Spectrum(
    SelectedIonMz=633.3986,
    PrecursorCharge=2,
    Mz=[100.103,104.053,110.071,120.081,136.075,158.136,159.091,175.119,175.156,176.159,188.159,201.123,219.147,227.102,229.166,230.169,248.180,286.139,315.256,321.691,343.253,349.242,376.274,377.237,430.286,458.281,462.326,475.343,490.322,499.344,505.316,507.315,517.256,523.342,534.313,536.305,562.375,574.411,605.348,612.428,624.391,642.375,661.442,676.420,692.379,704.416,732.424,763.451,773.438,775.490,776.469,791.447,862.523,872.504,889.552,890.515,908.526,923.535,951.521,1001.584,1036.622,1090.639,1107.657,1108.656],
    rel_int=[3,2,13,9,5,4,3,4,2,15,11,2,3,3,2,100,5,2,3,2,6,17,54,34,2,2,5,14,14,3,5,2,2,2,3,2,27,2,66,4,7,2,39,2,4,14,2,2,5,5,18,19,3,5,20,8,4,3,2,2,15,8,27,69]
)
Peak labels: 230.169 tag ion | 605.348 b3 | 376.274 y1 | 661.442 y4 | 377.237 b1 | 562.375 y3 | 889.552 y6 | 791.447 b5 | 776.469 y5 | 349.242 a1 | 704.416 b4 | 475.343 y2 | 490.322 b2 | 120.081 immonium F | 890.515 b6 | 624.391 p-H2O++ | 872.504 b6-H2O | 462.326 a2 | 773.438 b5-H2O | 862.523 a6 | 676.420 a4 | 763.451 a5
Interpretation: [TMT6plex]-FLDVSVK[TMT6plex] 99%
Mods: a TMT 6/10/11-plex tag on the N-terminus and a TMT 6/10/11-plex tag on K7 | Theoretical neutral mass: 1264.7797 Da | Mass error: +2.4 ppm | Matched intensity: 65% | Precursor neutral mass: 1264.783 Da | Residues whose order the peaks leave open: none

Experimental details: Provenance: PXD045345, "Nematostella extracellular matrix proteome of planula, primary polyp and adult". Sample species: Nematostella vectensis. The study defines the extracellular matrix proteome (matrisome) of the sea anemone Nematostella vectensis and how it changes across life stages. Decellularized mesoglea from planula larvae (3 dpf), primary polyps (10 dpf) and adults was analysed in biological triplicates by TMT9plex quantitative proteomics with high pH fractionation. Sample conditions: material: decellularized mesoglea (extracellular matrix). The digestion used trypsin. Instrument: Q Exactive.